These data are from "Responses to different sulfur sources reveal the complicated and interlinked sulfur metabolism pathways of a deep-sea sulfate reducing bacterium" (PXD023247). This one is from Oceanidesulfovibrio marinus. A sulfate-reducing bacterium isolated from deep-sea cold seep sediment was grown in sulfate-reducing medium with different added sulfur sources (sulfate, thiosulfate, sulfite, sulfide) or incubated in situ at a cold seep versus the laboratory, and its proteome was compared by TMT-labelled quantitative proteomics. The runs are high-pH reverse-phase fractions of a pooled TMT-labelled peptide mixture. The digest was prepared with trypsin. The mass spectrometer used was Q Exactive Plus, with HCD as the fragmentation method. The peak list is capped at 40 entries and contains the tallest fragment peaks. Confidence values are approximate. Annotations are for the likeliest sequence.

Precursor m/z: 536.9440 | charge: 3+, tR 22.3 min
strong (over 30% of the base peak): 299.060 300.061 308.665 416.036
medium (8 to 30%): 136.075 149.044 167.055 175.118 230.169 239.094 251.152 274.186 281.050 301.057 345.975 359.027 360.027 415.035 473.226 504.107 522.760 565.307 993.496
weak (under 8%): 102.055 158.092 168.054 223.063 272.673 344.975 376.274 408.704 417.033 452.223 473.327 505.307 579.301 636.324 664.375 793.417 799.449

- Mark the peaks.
  308.665,b3^2+
175.118,y1
136.075,imm(Y)
473.226,b6^2+
565.307,y4
230.169,intact tag
993.496,y8
251.152,b2^2+
522.760,b7^2+
408.704,b5^2+
664.375,y5
636.324,b9^2+
452.223,y3
102.055,imm(E)
793.417,y6
579.301,b8^2+
158.092,y1-NH3

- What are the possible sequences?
  [+229.1629]-RDDAEEVLNYR (confidence 99%)